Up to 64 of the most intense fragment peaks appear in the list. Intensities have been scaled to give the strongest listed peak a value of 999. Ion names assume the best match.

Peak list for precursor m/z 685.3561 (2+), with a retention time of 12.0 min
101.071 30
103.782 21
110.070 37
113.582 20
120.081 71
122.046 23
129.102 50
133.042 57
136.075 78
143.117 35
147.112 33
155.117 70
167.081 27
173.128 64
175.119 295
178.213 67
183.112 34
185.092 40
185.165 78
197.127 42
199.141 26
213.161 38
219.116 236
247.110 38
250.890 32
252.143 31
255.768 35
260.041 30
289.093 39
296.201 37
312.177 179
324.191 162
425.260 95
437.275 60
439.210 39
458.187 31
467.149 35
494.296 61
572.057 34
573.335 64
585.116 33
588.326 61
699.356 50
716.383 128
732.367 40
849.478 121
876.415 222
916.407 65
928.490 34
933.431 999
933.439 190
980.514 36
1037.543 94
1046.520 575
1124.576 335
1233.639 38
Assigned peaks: 175.12 (y1); 312.18 (y2); 425.26 (y3); 588.33 (y4); 716.38 (y5); 876.42 (y6); 933.44 (y7); 1046.52 (y8); 324.19 (b3); 437.28 (b4); 494.30 (b5); 699.36 (y5-NH3); 916.41 (y7-NH3); 197.13 (a2); 185.17 (int IV-CO); 213.16 (int IV); 101.07 (immonium Q); 110.07 (immonium H); 133.04 (immonium C(cam)); 136.08 (immonium Y)
Match: [-17.0265]-QIVLGC[+57.0215]QYLHR
Estimated probability: 0.99
Other candidates: nothing close
Modified residues: cyclisation to pyroglutamate on the N-terminus and carbamidomethylation on C6
Molecular formula: C61H96N18O16S
Precursor mass error: +0.3 ppm
Backbone bonds with an ion: 8 of 10

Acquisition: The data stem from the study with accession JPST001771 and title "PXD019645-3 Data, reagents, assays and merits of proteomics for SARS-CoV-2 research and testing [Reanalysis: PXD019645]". Recorded for this sample: material: cells. Proteins were digested with trypsin. MS used: Orbitrap Fusion Lumos.